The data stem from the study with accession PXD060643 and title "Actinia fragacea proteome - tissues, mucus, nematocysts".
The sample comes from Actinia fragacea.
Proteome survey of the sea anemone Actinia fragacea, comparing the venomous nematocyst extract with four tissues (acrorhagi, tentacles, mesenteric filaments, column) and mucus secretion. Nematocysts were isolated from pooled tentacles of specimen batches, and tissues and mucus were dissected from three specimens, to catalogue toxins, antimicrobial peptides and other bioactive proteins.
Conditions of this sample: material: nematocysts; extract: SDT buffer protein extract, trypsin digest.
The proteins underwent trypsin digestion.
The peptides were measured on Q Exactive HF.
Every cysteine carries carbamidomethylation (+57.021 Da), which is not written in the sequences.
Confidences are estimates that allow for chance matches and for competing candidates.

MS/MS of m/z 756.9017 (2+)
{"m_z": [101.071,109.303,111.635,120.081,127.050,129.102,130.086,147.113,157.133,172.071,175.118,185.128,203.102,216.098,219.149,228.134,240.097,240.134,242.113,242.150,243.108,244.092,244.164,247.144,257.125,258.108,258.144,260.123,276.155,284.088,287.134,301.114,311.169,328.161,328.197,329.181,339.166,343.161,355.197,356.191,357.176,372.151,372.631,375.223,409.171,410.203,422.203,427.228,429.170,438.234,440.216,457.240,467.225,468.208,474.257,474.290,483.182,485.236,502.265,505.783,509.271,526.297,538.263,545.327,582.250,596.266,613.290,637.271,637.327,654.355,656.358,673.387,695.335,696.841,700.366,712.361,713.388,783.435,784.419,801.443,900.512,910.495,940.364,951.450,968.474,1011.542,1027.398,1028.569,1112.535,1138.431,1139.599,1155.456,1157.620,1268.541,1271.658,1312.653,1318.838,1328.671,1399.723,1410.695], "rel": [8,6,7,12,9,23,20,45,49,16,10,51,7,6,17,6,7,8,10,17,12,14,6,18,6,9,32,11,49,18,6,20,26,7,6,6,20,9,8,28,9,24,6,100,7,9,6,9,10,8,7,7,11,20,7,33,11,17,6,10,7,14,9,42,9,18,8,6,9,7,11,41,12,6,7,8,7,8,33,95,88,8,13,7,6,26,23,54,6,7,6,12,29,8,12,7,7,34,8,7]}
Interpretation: IAGNEQVQQAVIDK (0.99)
PTMs: none; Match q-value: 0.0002; Observed mass: 1511.789 Da; Order not shown by the fragments: I12-D13
Ion assignments: {"Imm-Q": 101.071, "y1-H2O": 129.102, "y1-NH3": 130.086, "y1": 147.113, "a2": 157.133, "GN internal": 172.071, "b2": 185.128, "NE-CO internal": 216.098, "QV internal": 228.134, "EQ-H2O internal": 240.097, "b3": 242.150, "AGN internal": 243.108, "NE internal": 244.092, "QQ internal": 257.125, "EQ internal": 258.108, "GNE internal": 301.114, "QQA internal": 328.161, "a4": 328.197, "b4-NH3": 339.166, "b4": 356.191, "EQV internal": 357.176, "NEQ internal": 372.151, "y3": 375.223, "VQQA internal": 427.228, "GNEQ internal": 429.170, "a5": 457.240, "b5-H2O": 467.225, "b5-NH3": 468.208, "y4": 474.290, "b5": 485.236, "y9-H2O^2+": 505.783, "y5": 545.327, "b6-NH3": 596.266, "b6": 613.290, "y6-NH3": 656.358, "y6": 673.387, "b7-NH3": 695.335, "y13^2+": 700.366, "b7": 712.361, "y7-H2O": 783.435, "y7-NH3": 784.419, "y7": 801.443, "y8": 900.512, "b9-NH3": 951.450, "b9": 968.474, "y9-NH3": 1011.542, "y9": 1028.569, "y10-H2O": 1139.599, "y10": 1157.620, "y11": 1271.658, "y12": 1328.671, "y13": 1399.723}
Probably co-isolated: FVIQSCDSSDTGAK [z=2] - b2 247.144, y9 940.364, y10 1027.398, y11 1155.456, y12 1268.541